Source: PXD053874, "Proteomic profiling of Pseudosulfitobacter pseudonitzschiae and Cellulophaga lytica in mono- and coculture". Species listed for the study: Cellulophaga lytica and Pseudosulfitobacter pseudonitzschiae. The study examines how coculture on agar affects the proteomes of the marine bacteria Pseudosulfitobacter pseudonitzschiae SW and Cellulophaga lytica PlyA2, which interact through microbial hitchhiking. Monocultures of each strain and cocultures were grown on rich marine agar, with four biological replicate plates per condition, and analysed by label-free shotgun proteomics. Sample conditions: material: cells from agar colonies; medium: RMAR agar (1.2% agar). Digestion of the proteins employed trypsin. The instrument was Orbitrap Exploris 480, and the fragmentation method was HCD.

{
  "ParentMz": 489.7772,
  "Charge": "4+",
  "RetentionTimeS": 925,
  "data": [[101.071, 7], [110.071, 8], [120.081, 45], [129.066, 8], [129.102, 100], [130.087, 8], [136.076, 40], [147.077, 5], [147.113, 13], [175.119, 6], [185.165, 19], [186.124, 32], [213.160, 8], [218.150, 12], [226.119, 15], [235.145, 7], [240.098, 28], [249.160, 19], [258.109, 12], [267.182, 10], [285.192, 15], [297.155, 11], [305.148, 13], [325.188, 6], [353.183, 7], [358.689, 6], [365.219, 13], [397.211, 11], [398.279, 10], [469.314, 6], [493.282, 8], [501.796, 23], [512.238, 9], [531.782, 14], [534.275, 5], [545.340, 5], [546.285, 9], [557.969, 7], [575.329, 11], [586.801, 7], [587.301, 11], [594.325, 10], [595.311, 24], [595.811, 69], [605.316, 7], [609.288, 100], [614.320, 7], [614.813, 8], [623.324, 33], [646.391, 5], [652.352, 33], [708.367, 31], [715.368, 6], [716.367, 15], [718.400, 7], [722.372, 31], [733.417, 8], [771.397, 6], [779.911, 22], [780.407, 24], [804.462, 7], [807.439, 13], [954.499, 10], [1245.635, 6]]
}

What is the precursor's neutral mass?
In daltons, 1955.080, from (m/z − 1.00728) × 4.

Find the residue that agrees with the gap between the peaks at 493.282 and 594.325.
The spacing comes out at 101.043. That corresponds to threonine (T), residue mass 101.048.

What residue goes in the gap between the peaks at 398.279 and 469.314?
The difference is 71.035, which corresponds to alanine (A), residue mass 71.037.

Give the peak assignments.
147.113 = y1 | 218.150 = y2 | 365.219 = y3 | 493.282 = y4 | 594.325 = y5 | 708.367 = y6 | 807.439 = y7 | 954.499 = y8 | 546.285 = y9 2+ | 1245.635 = y11 | 623.324 = y11 2+ | 779.911 = y14 2+ | 557.969 = y15 3+ | 186.124 = b2 | 285.192 = b3 | 398.279 = b4 | 469.314 = b5 | 501.796 = b10 2+ | 575.329 = b11 2+ | 129.102 = y1-H2O | 130.087 = y1-NH3 | 614.320 = y11-H2O 2+ | 614.813 = y11-NH3 2+ | 771.397 = y14-NH3 2+ | 267.182 = b3-H2O | 101.071 = immonium Q | 110.071 = immonium H | 120.081 = immonium F | 780.407 = y14 2+ isotope

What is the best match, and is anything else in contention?
GKVIANKPGHFVNTQFAK
Estimated confidence: very high
Further peaks fit a co-eluting peptide: EQLPDYSK (2+), giving 258.109 = b2 | 397.211 = y3 | 512.238 = y4 | 609.288 = y5 | 722.372 = y6